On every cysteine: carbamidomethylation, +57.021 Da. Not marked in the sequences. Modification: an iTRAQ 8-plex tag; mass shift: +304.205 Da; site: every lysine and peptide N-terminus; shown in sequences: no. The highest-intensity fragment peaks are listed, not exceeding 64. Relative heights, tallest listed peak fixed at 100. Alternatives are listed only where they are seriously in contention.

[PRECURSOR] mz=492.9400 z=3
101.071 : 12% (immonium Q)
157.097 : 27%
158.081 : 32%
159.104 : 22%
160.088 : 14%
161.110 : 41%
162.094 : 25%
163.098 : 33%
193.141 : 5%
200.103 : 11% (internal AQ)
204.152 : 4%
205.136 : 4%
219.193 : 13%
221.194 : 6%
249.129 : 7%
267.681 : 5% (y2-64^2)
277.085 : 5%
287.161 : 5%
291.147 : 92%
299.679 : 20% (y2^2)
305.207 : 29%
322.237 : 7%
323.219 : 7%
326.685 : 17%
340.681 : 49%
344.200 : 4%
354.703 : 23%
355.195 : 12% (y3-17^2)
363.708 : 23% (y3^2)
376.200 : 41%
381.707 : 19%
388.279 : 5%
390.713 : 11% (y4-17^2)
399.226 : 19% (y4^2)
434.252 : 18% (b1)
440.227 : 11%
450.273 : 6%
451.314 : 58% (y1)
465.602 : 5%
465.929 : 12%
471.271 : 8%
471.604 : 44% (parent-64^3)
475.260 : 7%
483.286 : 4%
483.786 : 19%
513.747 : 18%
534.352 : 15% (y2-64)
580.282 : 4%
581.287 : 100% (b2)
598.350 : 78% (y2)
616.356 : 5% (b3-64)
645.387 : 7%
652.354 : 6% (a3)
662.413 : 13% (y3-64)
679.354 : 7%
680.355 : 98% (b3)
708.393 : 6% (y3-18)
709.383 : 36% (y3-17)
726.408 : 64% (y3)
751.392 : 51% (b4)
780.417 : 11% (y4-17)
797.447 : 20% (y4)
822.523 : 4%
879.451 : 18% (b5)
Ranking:
1. EM[+15.9949]VAQM[+15.9949]K [near certain]
Monoisotopic mass: 1475.7937 Da; Mass error: +3.0 ppm; Intensity explained: 54%; Bond coverage: 6 of 6

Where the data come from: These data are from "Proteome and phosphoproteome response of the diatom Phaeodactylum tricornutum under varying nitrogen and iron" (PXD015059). Source species: Phaeodactylum tricornutum. Experimental condition: material: cells. Proteolysis was carried out with trypsin. The peptides were measured on LTQ Orbitrap Velos.